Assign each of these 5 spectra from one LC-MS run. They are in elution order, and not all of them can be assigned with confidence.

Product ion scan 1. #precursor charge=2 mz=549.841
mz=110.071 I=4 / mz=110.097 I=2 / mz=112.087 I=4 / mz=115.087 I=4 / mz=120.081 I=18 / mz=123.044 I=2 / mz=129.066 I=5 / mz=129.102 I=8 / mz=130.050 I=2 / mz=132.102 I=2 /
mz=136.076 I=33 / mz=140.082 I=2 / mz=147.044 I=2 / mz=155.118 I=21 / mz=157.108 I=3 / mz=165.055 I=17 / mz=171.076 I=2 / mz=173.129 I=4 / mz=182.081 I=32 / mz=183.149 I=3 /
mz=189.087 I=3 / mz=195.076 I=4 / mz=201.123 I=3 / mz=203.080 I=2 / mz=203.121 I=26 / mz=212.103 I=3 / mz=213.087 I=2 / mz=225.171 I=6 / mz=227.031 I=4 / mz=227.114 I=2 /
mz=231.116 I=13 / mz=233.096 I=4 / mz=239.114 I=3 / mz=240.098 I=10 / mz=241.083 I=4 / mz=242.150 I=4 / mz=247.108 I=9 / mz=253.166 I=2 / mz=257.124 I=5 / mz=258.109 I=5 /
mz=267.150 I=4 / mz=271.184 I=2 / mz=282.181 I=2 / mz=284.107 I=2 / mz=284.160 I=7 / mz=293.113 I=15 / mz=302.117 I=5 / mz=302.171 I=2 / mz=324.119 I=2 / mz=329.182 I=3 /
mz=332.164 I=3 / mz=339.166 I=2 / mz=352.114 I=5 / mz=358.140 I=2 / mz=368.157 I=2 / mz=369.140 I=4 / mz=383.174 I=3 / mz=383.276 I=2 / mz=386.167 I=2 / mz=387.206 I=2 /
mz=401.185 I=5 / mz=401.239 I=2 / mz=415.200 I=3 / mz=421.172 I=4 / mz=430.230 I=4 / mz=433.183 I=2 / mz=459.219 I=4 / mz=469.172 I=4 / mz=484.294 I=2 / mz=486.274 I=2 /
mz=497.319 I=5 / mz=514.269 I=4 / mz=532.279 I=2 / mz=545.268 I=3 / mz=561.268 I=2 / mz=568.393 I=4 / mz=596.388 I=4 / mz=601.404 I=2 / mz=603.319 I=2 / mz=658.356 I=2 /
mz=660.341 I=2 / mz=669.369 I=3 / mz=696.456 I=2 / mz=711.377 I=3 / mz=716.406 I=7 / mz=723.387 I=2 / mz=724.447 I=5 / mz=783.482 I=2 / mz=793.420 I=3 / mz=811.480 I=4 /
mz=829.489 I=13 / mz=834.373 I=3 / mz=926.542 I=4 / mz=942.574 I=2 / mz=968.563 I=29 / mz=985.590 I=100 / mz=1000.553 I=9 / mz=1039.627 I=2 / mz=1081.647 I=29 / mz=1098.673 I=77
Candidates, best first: no confident match
Precursor neutral mass: 1097.667 Da

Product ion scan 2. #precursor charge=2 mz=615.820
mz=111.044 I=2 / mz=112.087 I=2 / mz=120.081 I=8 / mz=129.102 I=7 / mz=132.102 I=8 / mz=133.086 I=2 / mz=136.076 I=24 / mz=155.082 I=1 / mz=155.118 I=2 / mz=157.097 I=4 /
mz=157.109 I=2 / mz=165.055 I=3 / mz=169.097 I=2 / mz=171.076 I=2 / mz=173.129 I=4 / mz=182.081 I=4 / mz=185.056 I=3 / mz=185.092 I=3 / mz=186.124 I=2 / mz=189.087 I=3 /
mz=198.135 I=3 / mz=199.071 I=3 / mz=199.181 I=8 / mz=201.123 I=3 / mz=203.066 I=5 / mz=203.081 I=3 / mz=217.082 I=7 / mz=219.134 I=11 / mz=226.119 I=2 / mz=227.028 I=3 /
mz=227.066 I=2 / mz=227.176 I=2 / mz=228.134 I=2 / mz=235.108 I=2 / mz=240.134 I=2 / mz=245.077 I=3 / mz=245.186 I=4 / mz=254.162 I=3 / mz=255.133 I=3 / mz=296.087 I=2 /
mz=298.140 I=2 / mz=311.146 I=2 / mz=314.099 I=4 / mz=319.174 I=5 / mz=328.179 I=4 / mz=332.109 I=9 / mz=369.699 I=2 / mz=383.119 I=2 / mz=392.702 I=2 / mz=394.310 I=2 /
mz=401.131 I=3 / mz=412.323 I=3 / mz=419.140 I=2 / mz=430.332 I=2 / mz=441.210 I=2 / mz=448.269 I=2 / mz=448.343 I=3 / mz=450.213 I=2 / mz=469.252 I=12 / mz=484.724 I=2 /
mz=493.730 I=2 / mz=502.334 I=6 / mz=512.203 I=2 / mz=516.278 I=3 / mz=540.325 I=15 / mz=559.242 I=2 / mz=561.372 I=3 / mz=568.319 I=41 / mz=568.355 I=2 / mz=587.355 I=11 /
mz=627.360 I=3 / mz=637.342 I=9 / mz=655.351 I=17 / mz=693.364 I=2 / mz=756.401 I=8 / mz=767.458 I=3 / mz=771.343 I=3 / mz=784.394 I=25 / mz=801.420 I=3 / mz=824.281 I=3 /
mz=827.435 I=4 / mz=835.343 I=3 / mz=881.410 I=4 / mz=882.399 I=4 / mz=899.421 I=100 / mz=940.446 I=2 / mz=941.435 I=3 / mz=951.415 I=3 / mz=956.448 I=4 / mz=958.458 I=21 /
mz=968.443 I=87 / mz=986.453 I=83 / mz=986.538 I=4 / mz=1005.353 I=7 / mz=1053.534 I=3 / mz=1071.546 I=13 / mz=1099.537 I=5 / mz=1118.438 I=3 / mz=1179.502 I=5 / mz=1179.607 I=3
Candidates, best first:
1. RPSGAVSEDSIL: very strong, 99%
Chemical formula: C51H87N15O20 | Bond coverage: 8 of 11 | Species: Homo sapiens | Precursor neutral mass: 1229.625 Da
Identified fragments: R-NH3 immonium at 112.087; y1 at 132.102; PS-CO internal at 157.097; SI-CO internal at 173.129; DS-H2O internal at 185.056; PS internal at 185.092; SE-CO internal at 189.087; SE-H2O internal at 199.071; SI internal at 201.123; DS internal at 203.066; SE internal at 217.082; ED-H2O internal at 227.066; y2-H2O at 227.176; GAV internal at 228.134; ED internal at 245.077; y2 at 245.186; b2 at 254.162; SED-H2O internal at 314.099; b7-H2O²⁺ at 319.174; b7²⁺ at 328.179; SED internal at 332.109; b8²⁺ at 392.702; SEDS internal at 419.140; b9-H2O²⁺ at 441.210; b9²⁺ at 450.213; b5 at 469.252; b10-H2O²⁺ at 484.724; b10²⁺ at 493.730; a6 at 540.325; b6 at 568.319; a7 at 627.360; b7-H2O at 637.342; b7 at 655.351; a8 at 756.401; b8 at 784.394; b9-H2O at 881.410; b9-NH3 at 882.399; b9 at 899.421; a10 at 958.458; b10-H2O at 968.443; b10 at 986.453; a11 at 1071.546; b11 at 1099.537

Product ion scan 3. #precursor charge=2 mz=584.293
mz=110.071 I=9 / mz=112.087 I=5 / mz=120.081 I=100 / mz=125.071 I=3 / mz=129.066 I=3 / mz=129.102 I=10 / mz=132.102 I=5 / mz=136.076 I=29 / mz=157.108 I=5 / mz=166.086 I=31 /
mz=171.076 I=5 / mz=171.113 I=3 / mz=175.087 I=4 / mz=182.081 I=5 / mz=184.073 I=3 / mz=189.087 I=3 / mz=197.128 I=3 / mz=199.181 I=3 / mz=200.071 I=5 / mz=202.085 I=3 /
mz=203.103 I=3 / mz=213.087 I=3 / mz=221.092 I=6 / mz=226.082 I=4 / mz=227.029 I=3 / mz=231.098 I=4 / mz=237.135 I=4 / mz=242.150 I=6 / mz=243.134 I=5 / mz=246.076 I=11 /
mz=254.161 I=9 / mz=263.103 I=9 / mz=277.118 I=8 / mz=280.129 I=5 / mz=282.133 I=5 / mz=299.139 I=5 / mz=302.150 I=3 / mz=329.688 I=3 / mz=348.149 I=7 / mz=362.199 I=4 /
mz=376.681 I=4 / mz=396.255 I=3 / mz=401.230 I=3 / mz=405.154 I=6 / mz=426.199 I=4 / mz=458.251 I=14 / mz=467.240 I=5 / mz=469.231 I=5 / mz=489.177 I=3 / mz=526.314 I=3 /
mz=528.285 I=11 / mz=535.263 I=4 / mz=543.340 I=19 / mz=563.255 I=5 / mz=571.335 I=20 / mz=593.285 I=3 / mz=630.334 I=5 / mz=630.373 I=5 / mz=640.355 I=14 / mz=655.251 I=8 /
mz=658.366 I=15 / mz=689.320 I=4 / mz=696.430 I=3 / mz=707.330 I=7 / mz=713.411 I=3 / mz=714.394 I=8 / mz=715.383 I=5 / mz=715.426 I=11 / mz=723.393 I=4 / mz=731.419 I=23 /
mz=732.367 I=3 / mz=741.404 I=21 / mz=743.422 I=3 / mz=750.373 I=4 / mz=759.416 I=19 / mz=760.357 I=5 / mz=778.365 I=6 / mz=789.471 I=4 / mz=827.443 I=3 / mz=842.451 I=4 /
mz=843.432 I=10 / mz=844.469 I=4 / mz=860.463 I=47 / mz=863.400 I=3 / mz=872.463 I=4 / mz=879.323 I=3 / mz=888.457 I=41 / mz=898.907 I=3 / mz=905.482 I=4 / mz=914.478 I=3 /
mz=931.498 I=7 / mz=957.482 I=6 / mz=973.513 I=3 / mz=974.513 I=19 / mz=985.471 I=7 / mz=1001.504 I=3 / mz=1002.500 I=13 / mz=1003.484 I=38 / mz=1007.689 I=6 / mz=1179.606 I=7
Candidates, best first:
1. RPFGLSTENF: very strong, 99%
Chemical formula: C53H78N14O16 | Bond coverage: 8 of 9 | Species: Homo sapiens | Precursor neutral mass: 1166.571 Da
Identified fragments: R-NH3 immonium at 112.087; F immonium at 120.081; y1 at 166.086; b2-NH3 at 237.135; b2 at 254.161; y2-NH3 at 263.103; y2 at 280.129; PFG internal at 302.150; b6²⁺ at 329.688; b3 at 401.230; b4 at 458.251; a5 at 543.340; b5 at 571.335; a6 at 630.373; b6-H2O at 640.355; b6 at 658.366; a7 at 731.419; b7-H2O at 741.404; b7 at 759.416; a8 at 860.463; b8 at 888.457; b9-NH3 at 985.471; b9 at 1002.500

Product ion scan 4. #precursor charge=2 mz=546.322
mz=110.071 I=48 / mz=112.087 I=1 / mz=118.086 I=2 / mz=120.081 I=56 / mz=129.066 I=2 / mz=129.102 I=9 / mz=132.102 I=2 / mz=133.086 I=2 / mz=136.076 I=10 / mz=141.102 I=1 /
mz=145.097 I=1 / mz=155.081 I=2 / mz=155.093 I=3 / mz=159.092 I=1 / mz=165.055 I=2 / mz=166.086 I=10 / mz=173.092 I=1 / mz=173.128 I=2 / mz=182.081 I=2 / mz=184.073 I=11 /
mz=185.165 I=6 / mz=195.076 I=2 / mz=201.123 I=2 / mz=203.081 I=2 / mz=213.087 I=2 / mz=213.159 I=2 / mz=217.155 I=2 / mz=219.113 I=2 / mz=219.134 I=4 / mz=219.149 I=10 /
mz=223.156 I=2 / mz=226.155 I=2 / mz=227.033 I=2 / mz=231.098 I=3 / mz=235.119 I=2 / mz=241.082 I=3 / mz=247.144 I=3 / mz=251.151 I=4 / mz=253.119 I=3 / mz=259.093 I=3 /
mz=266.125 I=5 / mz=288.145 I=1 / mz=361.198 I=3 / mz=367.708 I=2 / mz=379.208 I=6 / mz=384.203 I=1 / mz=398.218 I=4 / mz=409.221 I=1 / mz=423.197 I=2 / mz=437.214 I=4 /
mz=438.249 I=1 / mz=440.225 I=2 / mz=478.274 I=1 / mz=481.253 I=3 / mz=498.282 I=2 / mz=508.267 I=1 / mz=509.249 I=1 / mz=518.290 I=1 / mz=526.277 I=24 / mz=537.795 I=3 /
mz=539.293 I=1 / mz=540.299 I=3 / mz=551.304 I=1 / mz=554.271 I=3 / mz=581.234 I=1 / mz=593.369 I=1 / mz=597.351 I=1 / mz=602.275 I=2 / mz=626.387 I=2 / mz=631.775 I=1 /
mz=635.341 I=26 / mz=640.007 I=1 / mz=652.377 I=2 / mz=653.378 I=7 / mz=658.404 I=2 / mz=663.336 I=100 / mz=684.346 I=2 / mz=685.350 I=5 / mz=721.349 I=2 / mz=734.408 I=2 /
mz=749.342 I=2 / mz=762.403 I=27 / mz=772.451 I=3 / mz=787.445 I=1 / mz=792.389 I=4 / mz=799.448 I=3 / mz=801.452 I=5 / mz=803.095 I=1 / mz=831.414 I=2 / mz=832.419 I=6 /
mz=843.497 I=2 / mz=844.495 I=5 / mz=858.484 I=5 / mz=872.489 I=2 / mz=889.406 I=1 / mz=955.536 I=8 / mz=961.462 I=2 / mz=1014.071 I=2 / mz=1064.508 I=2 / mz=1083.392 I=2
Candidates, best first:
1. HQIFHVLVV: very strong, 99%
Chemical formula: C53H82N14O11 | Bond coverage: 7 of 8 | Species: Homo sapiens | Precursor neutral mass: 1090.629 Da
Identified fragments: H immonium at 110.071; y1 at 118.086; F immonium at 120.081; VL-CO internal at 185.165; VL internal at 213.159; y2 at 217.155; b2 at 266.125; b3-H2O at 361.198; b3 at 379.208; FHV internal at 384.203; IFH internal at 398.218; b7²⁺ at 438.249; a4 at 498.282; b4-H2O at 508.267; b4-NH3 at 509.249; b4 at 526.277; a5 at 635.341; b5 at 663.336; a6 at 734.408; b6 at 762.403

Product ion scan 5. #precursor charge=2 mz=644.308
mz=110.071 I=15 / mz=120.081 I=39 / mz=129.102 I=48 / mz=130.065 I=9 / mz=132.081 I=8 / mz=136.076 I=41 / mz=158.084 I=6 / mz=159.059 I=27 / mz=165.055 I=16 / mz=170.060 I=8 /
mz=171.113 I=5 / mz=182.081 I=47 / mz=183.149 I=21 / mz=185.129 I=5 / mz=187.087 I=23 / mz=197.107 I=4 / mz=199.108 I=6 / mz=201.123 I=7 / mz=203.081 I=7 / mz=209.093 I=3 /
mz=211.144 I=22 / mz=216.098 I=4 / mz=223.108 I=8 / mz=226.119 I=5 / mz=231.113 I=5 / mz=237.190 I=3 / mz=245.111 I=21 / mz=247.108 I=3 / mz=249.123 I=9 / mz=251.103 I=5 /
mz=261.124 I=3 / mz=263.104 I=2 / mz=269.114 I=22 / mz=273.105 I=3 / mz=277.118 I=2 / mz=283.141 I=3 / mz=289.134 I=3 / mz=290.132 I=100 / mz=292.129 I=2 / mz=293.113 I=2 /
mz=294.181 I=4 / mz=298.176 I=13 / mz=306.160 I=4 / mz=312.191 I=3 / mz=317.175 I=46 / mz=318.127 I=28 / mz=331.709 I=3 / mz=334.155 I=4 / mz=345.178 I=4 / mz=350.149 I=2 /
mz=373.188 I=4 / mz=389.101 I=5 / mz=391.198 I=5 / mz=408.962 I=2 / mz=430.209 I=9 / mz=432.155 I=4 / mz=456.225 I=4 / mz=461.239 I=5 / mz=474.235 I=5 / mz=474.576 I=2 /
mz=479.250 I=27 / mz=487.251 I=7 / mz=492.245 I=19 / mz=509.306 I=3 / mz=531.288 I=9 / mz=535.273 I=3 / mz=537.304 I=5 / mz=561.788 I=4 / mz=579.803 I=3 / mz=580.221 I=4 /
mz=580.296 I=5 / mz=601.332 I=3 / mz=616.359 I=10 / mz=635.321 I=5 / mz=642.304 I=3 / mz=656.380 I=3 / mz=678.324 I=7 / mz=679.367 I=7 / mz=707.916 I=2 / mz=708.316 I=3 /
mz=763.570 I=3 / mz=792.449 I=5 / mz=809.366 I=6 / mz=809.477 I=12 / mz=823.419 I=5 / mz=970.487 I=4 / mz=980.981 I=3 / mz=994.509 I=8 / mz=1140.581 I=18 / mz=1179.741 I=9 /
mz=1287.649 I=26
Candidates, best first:
1. MWFDKTPLSY: very strong, 99%
Chemical formula: C62H86N12O16S | Bond coverage: 7 of 9 | Species: Homo sapiens | Precursor neutral mass: 1286.601 Da
Identified fragments: F immonium at 120.081; Y immonium at 136.076; y1 at 182.081; y2-H2O at 251.103; y2 at 269.114; a2 at 290.132; TPL-H2O internal at 294.181; PLS internal at 298.176; TPL internal at 312.191; b2 at 318.127; DKT internal at 345.178; FDK internal at 391.198; y4-H2O at 461.239; y4 at 479.250; FDKT internal at 492.245; b4 at 580.221; y5 at 580.296; b5 at 708.316; b6 at 809.366; y7 at 823.419; y8 at 970.487

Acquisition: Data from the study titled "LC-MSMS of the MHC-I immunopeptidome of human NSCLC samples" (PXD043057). Source organism: Homo sapiens. Sample conditions: material: lung tumor tissue; clinical group: non-small cell lung carcinoma; extract: MHC class I immunoprecipitation (W6/32), eluted peptides. The spectra come from peptides that were not subjected to protease digestion. The experiment used orbitrap as its mass spectrometer.